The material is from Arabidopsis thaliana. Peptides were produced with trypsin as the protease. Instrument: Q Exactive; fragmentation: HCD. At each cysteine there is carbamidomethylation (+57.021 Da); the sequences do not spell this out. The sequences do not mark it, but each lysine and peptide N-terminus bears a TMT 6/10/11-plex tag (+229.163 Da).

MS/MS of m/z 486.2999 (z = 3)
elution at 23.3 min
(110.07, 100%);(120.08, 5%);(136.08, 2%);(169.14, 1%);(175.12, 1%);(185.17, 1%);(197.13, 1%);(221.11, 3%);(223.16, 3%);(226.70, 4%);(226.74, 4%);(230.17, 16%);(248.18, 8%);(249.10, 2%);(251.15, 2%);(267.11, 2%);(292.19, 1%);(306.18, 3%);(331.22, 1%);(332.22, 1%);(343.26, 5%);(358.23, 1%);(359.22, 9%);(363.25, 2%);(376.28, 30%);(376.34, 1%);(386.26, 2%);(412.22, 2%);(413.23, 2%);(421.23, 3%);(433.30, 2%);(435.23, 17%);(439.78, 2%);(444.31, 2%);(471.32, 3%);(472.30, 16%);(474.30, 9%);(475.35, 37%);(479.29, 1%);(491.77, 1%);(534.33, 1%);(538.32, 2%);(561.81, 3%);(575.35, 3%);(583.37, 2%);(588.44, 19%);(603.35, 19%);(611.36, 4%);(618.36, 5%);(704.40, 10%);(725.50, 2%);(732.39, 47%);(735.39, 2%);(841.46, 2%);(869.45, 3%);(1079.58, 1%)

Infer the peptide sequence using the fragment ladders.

A precursor at m/z 486.2999 with charge 3+ means a neutral mass of 1455.878 Da.

y ladder (C-terminus first), start = water + proton (19.018):
y1 376.28: +357.26 = K(+229.16)
y2 475.35: +99.07 = V
y3 588.44: +113.09 = L/I
y4 725.50: +137.06 = H
Going from the last y ion to the whole peptide (MH+): 731.39 = a gap (residues unknown)

b ladder, read from the N-terminal end, beginning with a proton (1.007):
b1 359.22: +358.21 = E with the terminal +229.16
b2 472.30: +113.08 = L/I
b3 603.35: +131.05 = M
b4 732.39: +129.04 = E
b5 869.45: +137.06 = H
Delta (MH+ - H2O - last b): 569.42 = a gap (residues unknown)

Spectrum assigned to ELMEHLVK (calc. 1455.853 Da). Telling L from I takes more than these masses.

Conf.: 0.99
Explained peaks: 110.07 -> imm(H) | 223.16 -> int(HL-CO) | 230.17 -> whole tag | 249.10 -> int(EH-H2O) | 251.15 -> int(HL) | 267.11 -> int(EH) | 331.22 -> a1 | 359.22 -> b1 | 363.25 -> y4²⁺ | 376.28 -> y1 | 435.23 -> b5²⁺ | 444.31 -> a2 | 472.30 -> b2 | 475.35 -> y2 | 491.77 -> b6²⁺ | 575.35 -> a3 | 588.44 -> y3 | 603.35 -> b3 | 704.40 -> a4 | 725.50 -> y4 | 732.39 -> b4 | 841.46 -> a5 | 869.45 -> b5